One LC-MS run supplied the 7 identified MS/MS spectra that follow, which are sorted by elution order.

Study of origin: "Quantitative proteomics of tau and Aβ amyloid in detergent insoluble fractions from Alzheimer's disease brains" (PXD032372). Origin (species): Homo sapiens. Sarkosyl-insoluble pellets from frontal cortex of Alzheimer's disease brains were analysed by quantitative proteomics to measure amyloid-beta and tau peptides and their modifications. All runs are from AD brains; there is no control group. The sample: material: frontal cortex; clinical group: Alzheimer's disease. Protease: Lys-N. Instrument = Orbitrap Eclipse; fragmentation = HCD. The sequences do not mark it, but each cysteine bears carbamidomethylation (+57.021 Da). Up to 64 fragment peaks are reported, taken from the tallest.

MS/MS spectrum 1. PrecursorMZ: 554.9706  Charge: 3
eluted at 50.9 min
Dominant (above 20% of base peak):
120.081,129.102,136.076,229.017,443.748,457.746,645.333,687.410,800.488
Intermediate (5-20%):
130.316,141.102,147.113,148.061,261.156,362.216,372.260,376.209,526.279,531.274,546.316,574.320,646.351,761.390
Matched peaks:
ion	m/z
immonium F	120.081
y1-H2O	129.102
immonium Y	136.076
y1	147.113
y2	261.156
b6++	376.209
b7++	457.746
b8++	531.274
b10++	645.333
Peptide: KDRITHYFIDLNK (confident, 99%)
PTMs: none | From protein: Phytanoyl-CoA hydroxylase-interacting protein-like (PHYHIPL, Q96FC7) | Measured neutral mass: 1661.890 Da

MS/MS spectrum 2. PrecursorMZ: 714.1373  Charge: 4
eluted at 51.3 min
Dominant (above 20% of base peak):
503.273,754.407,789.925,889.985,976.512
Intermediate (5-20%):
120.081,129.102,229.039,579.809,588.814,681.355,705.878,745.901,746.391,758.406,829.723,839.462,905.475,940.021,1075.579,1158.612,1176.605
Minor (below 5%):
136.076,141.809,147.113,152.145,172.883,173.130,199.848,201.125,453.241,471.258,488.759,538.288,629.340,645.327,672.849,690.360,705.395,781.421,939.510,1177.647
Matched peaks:
ion	m/z
immonium F	120.081
y1-H2O	129.102
y1	147.113
internal SL-CO	173.130
internal SL	201.125
b9++	453.241
b10++	488.759
y15+++	503.273
b11++	538.288
b12-H2O++	579.809
b12++	588.814
b13-H2O++	629.340
b7	645.327
y14++	705.878
y15-NH3++	745.901
y15++	754.407
b8	758.406
y16-NH3++	781.421
y16++	789.925
y17++	839.462
y18++	889.985
b9	905.475
y19++	939.510
b10	976.512
b11	1075.579
b12-H2O	1158.612
Peptide: KSSGPTSLFAVTVAPPGARQGQQQAGGKK (fairly confident, 90%)
PTMs: none | From protein: Heterogeneous nuclear ribonucleoprotein U (HNRNPU, Q00839) | Measured neutral mass: 2852.520 Da

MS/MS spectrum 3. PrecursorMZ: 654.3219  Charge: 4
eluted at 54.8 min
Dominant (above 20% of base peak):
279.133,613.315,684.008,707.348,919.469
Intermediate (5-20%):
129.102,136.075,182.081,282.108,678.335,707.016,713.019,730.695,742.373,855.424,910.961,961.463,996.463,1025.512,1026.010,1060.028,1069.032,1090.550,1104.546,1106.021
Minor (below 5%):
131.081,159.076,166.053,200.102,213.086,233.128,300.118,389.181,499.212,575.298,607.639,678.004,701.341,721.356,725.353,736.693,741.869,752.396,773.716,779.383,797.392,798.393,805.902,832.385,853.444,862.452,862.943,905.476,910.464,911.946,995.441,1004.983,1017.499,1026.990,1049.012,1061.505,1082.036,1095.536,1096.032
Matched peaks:
ion	m/z
internal SA-CO	131.081
immonium Y	136.075
internal SA	159.076
y1	182.081
internal AQ	200.102
internal PD	213.086
b5-NH3++	233.128
y2	279.133
internal PDS-H2O	282.108
internal PDS	300.118
y3-H2O	389.181
internal PDSAQ	499.212
b15+++	575.298
b16+++	613.315
b18+++	684.008
b19+++	713.019
b20+++	736.693
b21+++	779.383
b14-NH3++	797.392
b14++	805.902
b15-H2O++	853.444
b15++	862.452
b16-H2O++	910.464
b16-NH3++	910.961
b16++	919.469
b18++	1025.512
b18++ iso1	1026.010
b19-H2O++	1060.028
b19++	1069.032
b20-H2O++	1095.536
b20-NH3++	1096.032
b20++	1104.546
Peptide: KPNAAIRDCDRAIEINPDSAQPY (fairly confident, 90%)
PTMs: only the fixed ones | Measured neutral mass: 2613.258 Da

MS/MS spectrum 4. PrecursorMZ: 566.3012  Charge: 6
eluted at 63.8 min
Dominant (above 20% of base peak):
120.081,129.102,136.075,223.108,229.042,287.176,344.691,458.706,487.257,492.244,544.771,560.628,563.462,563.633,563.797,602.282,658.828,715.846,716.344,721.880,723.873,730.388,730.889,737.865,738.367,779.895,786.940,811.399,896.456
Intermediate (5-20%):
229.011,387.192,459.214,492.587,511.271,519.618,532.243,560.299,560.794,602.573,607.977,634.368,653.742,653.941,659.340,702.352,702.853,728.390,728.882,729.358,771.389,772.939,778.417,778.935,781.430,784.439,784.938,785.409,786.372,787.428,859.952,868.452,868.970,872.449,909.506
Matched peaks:
ion	m/z
b2-H2O++	120.081
immonium Y	136.075
y4++	287.176
y5++	344.691
y8++	487.257
b4-NH3	511.271
y9++	544.771
precursor-NH3^6	563.462
precursor-NH3^6 iso1	563.633
precursor-NH3^6 iso2	563.797
y10++	602.282
y11++	658.828
y12++	715.846
y12++ iso1	716.344
b12-NH3++	721.880
b12++	730.388
b12++ iso1	730.889
y13-NH3++	771.389
b13-NH3++	778.417
y13++	779.895
y6-NH3	786.372
b13++	786.940
b14-NH3++	859.952
b14++	868.452
Peptide: KQDRITRYQGVNLYVKNLDDGIDDERLR (fairly confident, 90%)
PTMs: none | From protein: Polyadenylate-binding protein 1 (PABPC1, P11940) | Measured neutral mass: 3391.764 Da

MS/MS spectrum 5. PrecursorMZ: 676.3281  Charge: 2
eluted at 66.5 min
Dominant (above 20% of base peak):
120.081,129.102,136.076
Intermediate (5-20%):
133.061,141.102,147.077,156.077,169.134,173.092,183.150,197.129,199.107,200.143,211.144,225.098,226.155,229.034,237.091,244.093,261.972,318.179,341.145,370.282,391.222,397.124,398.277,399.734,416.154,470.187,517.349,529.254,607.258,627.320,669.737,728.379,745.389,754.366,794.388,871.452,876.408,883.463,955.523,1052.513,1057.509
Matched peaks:
ion	m/z
immonium F	120.081
y2-CH4SO	173.092
y2	237.091
y3	397.124
y5	607.258
b7-NH3	728.379
b7	745.389
b9	955.523
Peptide: KQGFGNLPICM(ox)A (fairly confident, 90%)
PTMs: oxidation on M11 | From protein: C-1-tetrahydrofolate synthase, cytoplasmic (MTHFD1, P11586) | Measured neutral mass: 1350.642 Da

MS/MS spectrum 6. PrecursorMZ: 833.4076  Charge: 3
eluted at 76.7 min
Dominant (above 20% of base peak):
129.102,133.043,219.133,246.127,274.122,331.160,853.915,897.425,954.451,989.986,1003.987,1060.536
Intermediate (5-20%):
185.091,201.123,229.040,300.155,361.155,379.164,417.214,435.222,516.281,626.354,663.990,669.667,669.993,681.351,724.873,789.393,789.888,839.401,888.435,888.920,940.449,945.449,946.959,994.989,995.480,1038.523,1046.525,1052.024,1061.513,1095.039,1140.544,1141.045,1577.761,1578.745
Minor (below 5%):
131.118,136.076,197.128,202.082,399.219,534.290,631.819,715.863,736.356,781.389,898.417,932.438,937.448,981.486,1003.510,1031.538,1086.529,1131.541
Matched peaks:
ion	m/z
immonium C(cam)	133.043
immonium Y	136.076
internal PV	197.128
y2-H2O	201.123
internal SN	202.082
y2	219.133
internal LC-CO	246.127
internal LC	274.122
b3	331.160
y3-H2O	361.155
y3	379.164
b6	626.354
b11++	631.819
b12++	681.351
b13-H2O++	715.863
b13++	724.873
b14++	789.393
b14++ iso1	789.888
b15++	853.915
b16-H2O++	888.435
b16-NH3++	888.920
b16++	897.425
b17-H2O++	945.449
b17++	954.451
b18-H2O++	994.989
b18-NH3++	995.480
b18++	1003.987
b19-NH3++	1052.024
b19++	1060.536
b20-H2O++	1131.541
b20++	1140.544
b20++ iso1	1141.045
b14	1577.761
Peptide: KSDPVVSYRETVSEESNVLCLS (confident, 99%)
PTMs: only the fixed ones | From protein: Elongation factor 2 (EEF2, P13639) | Measured neutral mass: 2497.201 Da

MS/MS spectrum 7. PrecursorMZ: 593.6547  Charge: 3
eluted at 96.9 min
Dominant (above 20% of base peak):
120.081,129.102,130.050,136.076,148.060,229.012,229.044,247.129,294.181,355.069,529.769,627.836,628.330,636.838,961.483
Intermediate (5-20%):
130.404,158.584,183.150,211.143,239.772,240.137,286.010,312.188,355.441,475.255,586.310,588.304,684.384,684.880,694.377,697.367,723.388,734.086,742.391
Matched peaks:
ion	m/z
immonium F	120.081
y1-H2O	130.050
immonium Y	136.076
y1	148.060
internal PI-CO	183.150
internal PI	211.143
y2	247.129
internal PIT-H2O	294.181
internal PIT	312.188
internal YPIT	475.255
b9++	529.769
b10++	586.310
b11-H2O++	627.836
b5	628.330
b11++	636.838
b12-H2O++	684.384
b12-NH3++	684.880
b6-H2O	723.388
b8	961.483
Peptide: KHSQFIGYPITLFVE (confident, 99%)
PTMs: none | Measured neutral mass: 1777.942 Da